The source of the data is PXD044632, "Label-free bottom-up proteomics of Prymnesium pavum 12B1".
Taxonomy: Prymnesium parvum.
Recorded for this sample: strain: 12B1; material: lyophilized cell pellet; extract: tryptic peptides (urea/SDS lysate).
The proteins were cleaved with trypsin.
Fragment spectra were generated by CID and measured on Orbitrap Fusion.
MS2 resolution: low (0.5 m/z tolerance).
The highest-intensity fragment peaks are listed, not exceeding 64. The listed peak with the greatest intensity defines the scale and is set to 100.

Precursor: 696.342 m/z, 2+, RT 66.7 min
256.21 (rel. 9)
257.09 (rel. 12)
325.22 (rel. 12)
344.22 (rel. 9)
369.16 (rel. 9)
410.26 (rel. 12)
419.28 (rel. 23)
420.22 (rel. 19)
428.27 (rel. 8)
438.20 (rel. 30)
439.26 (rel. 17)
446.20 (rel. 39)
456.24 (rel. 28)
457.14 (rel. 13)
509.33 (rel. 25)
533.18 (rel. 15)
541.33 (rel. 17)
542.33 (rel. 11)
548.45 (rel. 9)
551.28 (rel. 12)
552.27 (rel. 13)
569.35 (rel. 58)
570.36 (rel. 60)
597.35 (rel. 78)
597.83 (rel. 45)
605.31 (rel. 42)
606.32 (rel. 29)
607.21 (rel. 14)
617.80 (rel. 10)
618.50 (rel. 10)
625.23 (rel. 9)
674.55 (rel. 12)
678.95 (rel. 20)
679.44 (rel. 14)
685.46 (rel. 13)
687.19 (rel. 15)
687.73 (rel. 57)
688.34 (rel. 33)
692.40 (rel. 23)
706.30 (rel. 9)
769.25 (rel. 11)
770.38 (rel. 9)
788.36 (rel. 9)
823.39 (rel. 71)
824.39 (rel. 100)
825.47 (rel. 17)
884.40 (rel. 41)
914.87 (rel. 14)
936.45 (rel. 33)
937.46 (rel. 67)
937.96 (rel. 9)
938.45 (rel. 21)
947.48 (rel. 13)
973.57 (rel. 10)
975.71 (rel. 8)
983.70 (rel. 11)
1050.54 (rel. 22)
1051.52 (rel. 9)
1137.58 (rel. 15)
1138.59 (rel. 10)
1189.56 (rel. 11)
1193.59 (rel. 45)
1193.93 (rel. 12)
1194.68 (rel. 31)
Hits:
* SPASLIMSGESGAGK: 99%
Mods: none | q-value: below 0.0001 | Order not fixed by the main ion series: S1-A3, S4-L5, G9-E10, S11-K15
Labelled peaks: 256.21 b3; 257.09 y3-H2O; 325.22 b4-H2O; 419.28 y5; 428.27 a5; 438.20 b5-H2O; 456.24 b5; 541.33 a6; 551.28 b6-H2O; 569.35 b6; 605.31 y7; 687.73 parent-H2O^2; 692.40 y8; 823.39 y9; 936.45 y10; 973.57 b10; 1189.56 y13-H2O